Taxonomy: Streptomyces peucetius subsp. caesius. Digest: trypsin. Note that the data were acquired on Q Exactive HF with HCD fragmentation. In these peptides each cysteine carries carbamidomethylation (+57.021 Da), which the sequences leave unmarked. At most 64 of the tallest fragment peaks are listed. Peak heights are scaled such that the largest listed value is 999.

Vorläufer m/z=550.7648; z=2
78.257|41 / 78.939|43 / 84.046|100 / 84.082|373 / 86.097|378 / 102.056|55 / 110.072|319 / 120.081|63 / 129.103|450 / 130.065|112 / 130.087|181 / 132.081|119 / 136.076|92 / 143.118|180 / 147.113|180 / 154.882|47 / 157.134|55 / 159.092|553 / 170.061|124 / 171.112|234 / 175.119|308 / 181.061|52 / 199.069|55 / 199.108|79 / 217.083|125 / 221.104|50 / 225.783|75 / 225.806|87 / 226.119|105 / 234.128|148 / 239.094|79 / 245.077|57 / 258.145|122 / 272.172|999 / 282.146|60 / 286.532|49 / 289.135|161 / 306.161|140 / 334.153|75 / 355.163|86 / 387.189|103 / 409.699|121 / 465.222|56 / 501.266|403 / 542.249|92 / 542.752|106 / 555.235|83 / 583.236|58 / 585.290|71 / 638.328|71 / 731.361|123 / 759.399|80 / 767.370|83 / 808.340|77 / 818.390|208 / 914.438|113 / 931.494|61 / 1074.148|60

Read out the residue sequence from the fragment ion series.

At charge 2+, a precursor m/z of 550.7648 gives a neutral mass of 1099.515 Da.

Stepping through the y ions from the C-terminus, beginning from water plus a proton (19.018):
y1 147.113: +128.095 = K
y ion 501.266: +354.153 = an unassigned stretch
y ion 638.328: +137.062 = H
y ion 767.370: +129.042 = E
y ion 914.438: +147.068 = F
Delta (MH+ - last y): 186.08 = W

Putting the steps together: WFEH<gap 354.153>K. This is not a full sequence.

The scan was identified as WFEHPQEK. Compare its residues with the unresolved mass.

- PQE: calculated 354.154, observed 354.153
Its calculated mass is 1099.509 Da, and the precursor gives 1099.515.

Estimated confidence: firm
Matched peaks:
84.05,imm(E-H2O)
84.08,imm(K-NH3)
102.06,imm(E)
110.07,imm(H)
120.08,imm(F)
129.10,y1-H2O+
130.09,y1-NH3+
147.11,y1+
159.09,imm(W)
258.15,y2-H2O+
306.16,a2+
334.15,b2+
355.16,int PQE
387.19,y3-NH3+
501.27,y4+
542.25,prec-NH3++
542.75,prec-NH3++ isotope
638.33,y5+
767.37,y6+
808.34,b6-NH3+
914.44,y7+